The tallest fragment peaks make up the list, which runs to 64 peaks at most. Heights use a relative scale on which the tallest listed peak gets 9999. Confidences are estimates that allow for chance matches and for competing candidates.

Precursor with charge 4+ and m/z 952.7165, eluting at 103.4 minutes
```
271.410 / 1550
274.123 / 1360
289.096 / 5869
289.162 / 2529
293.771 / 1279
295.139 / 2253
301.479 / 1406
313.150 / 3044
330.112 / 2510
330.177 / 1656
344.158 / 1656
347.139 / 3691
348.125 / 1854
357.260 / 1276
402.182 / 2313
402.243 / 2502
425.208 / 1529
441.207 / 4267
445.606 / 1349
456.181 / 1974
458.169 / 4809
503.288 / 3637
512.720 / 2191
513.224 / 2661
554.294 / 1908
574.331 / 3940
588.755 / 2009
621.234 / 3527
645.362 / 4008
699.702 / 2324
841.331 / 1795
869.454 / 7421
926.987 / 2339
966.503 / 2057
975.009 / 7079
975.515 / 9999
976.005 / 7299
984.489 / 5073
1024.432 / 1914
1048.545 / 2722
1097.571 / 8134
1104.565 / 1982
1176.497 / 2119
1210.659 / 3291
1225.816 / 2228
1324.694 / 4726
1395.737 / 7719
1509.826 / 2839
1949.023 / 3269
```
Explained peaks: 274.123: LC[Carbamidomethyl] internal; 289.096: C[Carbamidomethyl]Q internal; 289.162: y2; 295.139: PSQ-H2O internal; 313.150: PSQ internal; 330.112: b3-H2O; 344.158: SQQ internal; 347.139: M[Oxidation]AQ internal; 348.125: b3; 402.182: LC[Carbamidomethyl]Q internal; 402.243: y3; 441.207: PSQQ internal; 458.169: b4-H2O; 503.288: y4; 554.294: PSQQI internal; 574.331: y5; 621.234: b5-H2O; 645.362: y6; 869.454: y8; 966.503: y26+++; 975.009: y18++; 975.515: y18++ isotope; 984.489: y9; 1024.432: b9; 1048.545: y19++; 1097.571: y10; 1210.659: y11; 1324.694: y12; 1395.737: y13; 1949.023: y18
Best candidate: EM[Oxidation]AQYASNITSVLC[Carbamidomethyl]QFPSQQIANILDSHAATLNR, probability 90%
PTMs: oxidation on M2 and carbamidomethylation on C14
Molecular formula: C162H259N47O55S2
Monoisotopic mass: 3806.8356 Da
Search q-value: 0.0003
Observed mass: 3806.837 Da
Residues whose order the peaks leave open: E1-A3, Q4-N8, T10-Q15, P17-I21, S27-H28, N33-R34

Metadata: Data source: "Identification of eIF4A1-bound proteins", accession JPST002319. Sample species: Homo sapiens. Sample details: strain: HEK293; material: cells; extract: streptavidin pulldown; silac mix: light naive cells vs heavy SBP-tagged eIF4A1-expressing cells. Enzymatic digestion was performed using trypsin. Recorded on Q Exactive.